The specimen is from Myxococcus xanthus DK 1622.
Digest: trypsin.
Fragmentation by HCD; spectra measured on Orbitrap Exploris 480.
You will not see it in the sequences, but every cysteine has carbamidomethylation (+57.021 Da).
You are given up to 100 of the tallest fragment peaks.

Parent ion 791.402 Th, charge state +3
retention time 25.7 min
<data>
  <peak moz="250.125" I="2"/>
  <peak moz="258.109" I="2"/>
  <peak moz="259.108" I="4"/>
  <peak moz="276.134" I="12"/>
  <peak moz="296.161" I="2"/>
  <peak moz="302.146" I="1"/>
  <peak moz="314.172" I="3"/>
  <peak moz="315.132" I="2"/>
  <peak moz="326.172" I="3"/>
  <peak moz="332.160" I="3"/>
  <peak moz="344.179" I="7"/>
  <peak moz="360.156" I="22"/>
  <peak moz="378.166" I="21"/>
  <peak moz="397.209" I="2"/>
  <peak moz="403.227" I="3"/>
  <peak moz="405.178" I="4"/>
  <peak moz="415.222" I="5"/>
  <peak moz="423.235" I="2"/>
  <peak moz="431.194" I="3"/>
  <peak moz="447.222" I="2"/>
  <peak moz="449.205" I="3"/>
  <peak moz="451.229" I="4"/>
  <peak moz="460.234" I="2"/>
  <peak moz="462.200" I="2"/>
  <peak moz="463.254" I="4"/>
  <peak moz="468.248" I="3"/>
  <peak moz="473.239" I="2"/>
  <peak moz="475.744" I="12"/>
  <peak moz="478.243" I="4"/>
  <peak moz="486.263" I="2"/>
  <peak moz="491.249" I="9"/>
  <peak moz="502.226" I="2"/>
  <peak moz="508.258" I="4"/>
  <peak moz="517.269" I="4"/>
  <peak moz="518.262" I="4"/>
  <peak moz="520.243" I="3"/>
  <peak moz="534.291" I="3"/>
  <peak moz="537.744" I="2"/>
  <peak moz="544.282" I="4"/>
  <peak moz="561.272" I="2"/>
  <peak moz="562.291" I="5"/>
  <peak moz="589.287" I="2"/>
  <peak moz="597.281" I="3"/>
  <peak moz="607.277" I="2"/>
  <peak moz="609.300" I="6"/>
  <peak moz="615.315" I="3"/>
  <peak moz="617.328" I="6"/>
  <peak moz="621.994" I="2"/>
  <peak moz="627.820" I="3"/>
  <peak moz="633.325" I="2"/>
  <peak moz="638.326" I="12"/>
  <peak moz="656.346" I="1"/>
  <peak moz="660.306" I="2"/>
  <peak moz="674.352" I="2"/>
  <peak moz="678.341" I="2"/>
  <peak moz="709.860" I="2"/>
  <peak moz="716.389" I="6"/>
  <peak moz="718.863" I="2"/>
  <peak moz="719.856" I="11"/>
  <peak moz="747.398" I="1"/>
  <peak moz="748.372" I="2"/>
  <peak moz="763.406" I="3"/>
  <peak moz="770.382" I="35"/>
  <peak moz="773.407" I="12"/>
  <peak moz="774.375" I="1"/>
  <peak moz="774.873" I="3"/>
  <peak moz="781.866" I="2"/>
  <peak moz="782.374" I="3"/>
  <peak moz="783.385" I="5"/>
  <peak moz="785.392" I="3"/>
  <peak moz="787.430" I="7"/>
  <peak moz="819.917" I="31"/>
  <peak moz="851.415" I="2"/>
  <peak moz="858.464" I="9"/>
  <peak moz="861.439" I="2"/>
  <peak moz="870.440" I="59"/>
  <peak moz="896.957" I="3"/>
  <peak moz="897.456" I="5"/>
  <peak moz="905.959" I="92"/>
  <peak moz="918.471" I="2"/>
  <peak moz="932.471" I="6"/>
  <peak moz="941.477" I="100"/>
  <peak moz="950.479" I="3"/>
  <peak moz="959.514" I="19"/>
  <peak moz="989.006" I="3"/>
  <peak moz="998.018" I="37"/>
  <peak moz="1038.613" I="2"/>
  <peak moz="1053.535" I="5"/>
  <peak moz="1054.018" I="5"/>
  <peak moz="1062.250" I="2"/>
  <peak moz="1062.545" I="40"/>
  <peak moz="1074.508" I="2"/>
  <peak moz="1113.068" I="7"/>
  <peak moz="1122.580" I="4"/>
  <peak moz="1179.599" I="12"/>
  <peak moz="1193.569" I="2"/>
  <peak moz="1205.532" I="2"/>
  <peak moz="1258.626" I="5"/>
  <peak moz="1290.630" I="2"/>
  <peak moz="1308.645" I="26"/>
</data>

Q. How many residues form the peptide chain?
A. 20 residues in total.

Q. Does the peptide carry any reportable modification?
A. No reportable modification.

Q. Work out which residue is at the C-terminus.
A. Arginine, R.

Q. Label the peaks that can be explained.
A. {"941.477": "y16(2+)", "905.959": "y15(2+)", "870.440": "y14(2+)", "1062.545": "y18(2+)", "998.018": "y17(2+)", "770.382": "y12(2+)", "819.917": "y13(2+)", "360.156": "b3-18", "378.166": "b3", "638.326": "y10(2+)", "475.744": "y7(2+)", "719.856": "y11(2+)", "491.249": "b4", "1113.068": "y19(2+)", "344.179": "internal-TEL", "932.471": "y7-18", "1053.535": "y18-18(2+)", "1054.018": "y18-17(2+)", "1258.626": "y10-17", "415.222": "internal-TELA", "562.291": "b5", "463.254": "a4", "544.282": "b5-18", "615.315": "b6-18", "534.291": "a5", "989.006": "y17-18(2+)", "950.479": "y7", "326.172": "internal-PID", "314.172": "internal-ELA", "785.392": "precursor-18(3+)", "896.957": "y15-18(2+)", "258.109": "internal-EQ", "918.471": "b16(2+)", "861.439": "y14-18(2+)", "473.239": "b4-18", "633.325": "b6", "296.161": "internal-ELA-18"}

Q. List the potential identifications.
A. FTELAATVTYPIDREQYQAR
Estimated probability: 0.99
Probably co-isolated: FQEGYTAAVVDLDR (2+, m/z 792.39): b2 276.134, y3 403.227, b3 405.178, b4 462.200, y5 617.328, y6 716.389, y7 787.430, y8 858.464, y9 959.514, y10 1122.580, y11 1179.599, y12 1308.645